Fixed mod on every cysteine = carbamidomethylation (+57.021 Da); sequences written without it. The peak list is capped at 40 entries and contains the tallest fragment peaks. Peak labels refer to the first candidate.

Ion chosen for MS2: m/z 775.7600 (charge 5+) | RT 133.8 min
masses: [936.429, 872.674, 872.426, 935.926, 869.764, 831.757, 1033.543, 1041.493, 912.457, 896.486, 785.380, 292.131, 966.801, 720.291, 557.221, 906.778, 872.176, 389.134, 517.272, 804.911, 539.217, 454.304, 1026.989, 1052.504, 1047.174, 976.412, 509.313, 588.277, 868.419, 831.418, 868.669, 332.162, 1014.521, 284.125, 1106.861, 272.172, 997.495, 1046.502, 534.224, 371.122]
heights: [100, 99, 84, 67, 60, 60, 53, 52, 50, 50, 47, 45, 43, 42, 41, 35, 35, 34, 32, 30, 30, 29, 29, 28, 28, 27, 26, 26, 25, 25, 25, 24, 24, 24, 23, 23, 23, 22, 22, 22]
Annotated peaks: 896.486 [y8], 1033.543 [y9 +H], 517.272 [y9 2+], 804.911 [y13 2+], 831.757 [y21 3+], 1052.504 [y26 3+], 1106.861 [y27 3+ +Y], 389.134 [b4], 557.221 [b6 +PA], 720.291 [b7 +Y], 976.412 [b9 +QQ], 371.122 [b4-H2O], 539.217 [b6-H2O], 284.125 [DPA internal], 332.162 [PAY internal]
Likeliest peptide: GESDPAYQQYQDAAN[Deamidated]NLREDYKFHHTFSTEIAK
Probability correct: 0.30
Runners-up: GESDPAYQQYQDAANN[Deamidated]LREDYKFHHTFSTEIAK 0.30; GESDPAYQQYQ[Deamidated]DAANNLREDYKFHHTFSTEIAK 0.20; GESDPAYQQYQDAANNLREDYKFHHTFSTEIAK via the M+1 peak 0.05
From protein: Protein disulfide-isomerase A4 (PDIA4, P13667); Organism: Homo sapiens

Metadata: organism=Homo sapiens. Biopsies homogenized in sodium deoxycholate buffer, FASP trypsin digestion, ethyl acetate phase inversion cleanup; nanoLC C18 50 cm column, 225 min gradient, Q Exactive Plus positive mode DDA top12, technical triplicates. Experimental condition: material: colon mucosa biopsy (sigmoid); clinical group: ulcerative colitis (non-inflamed tissue); method: nanoLC C18, Q Exactive Plus, positive DDA, label-free. Protease: trypsin. For these spectra the fragmentation method was HCD.